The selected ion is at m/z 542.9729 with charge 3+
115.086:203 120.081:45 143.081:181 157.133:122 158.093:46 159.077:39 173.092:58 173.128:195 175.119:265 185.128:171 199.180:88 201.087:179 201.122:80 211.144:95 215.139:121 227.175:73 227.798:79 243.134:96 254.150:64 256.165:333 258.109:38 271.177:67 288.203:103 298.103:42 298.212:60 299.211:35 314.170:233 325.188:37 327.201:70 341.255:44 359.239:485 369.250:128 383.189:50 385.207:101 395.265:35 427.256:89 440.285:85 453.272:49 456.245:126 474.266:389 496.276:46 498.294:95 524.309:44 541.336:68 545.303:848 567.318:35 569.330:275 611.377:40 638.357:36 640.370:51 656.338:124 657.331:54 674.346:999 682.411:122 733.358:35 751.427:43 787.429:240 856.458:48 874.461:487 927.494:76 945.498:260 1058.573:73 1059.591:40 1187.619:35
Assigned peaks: [(175.119, "y1 +R"), (288.203, "y2 +L"), (359.239, "y3 +A"), (474.266, "y4 +D"), (545.303, "y5 +A"), (674.346, "y6 +E"), (787.429, "y7 +L"), (874.461, "y8 +S"), (945.498, "y9 +A"), (1058.573, "y10 +L"), (1187.619, "y11 +E"), (143.081, "b2 +AA"), (256.165, "b3 +L"), (369.250, "b4 +L"), (440.285, "b5 +A"), (569.330, "b6 +E"), (682.411, "b7 +L"), (158.093, "y1-17"), (271.177, "y2-17"), (656.338, "y6-18"), (856.458, "y8-18"), (927.494, "y9-18"), (115.086, "a2"), (341.255, "a4"), (541.336, "a6"), (157.133, "internal-AL-28"), (159.077, "internal-AS"), (173.092, "internal-AE-28"), (173.128, "internal-SL-28"), (185.128, "internal-AL"), (199.180, "internal-LL-28"), (201.087, "internal-AE"), (201.122, "internal-SL"), (215.139, "internal-EL-28"), (227.175, "internal-LL"), (243.134, "internal-EL"), (258.109, "internal-ADA"), (298.212, "internal-ALL"), (314.170, "internal-LAE"), (385.207, "internal-AELA"), (427.256, "internal-LLAE")]
Sequence: AALLAELASLEADALR 99%
Matched intensity: 86%
Backbone bonds with an ion: 14 of 15
From protein: UDP-N-acetylhexosamine pyrophosphorylase-like protein 1 (Uap1l1, Q3TW96)
Location: 32-47
Precursor neutral mass: 1625.897 Da
Residues the ladder does not order: none

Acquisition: The biological material was derived from Mus musculus. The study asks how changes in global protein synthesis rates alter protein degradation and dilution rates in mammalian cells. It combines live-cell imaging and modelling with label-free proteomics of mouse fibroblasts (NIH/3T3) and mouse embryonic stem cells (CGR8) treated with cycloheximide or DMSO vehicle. Digest: trypsin. The peptide ions were fragmented by HCD; the mass spectrometer was Orbitrap Exploris 480.